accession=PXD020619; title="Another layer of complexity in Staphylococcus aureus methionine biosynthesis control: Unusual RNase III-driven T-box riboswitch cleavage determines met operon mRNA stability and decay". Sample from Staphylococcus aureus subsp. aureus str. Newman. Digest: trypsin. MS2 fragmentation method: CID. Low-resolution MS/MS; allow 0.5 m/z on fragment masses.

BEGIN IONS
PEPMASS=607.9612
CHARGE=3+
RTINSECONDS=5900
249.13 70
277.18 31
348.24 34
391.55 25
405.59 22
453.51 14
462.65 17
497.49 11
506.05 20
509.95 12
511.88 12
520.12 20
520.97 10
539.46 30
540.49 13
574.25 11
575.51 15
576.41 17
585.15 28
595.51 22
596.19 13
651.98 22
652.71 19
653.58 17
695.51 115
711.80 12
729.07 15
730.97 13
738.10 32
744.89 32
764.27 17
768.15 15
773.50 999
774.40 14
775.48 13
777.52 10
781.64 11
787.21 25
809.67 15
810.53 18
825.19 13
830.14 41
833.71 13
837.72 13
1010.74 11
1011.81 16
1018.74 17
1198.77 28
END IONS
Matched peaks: 348.24 y2 +YR[+10.0083], 651.98 y10^2, 695.51 y11^2 +S, 744.89 y12^2 +V, 773.50 y13^2 +G, 830.14 y14^2 +L, 277.18 b2 +YL, 738.10 b13^2, 249.13 a2
Top candidate: YLGVSFHPELTDDYR[+10.0083]
Confidence: 99%
Monoisotopic mass: 1820.8609 Da
Matched intensity: 68%
Cleavages seen: 6 of 14
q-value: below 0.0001
Protein: Pyridoxal 5'-phosphate synthase subunit PdxT (pdxT, A6QEH2)
Position in protein: 159-173
Taxon: Staphylococcus aureus
Observed mass: 1820.862 Da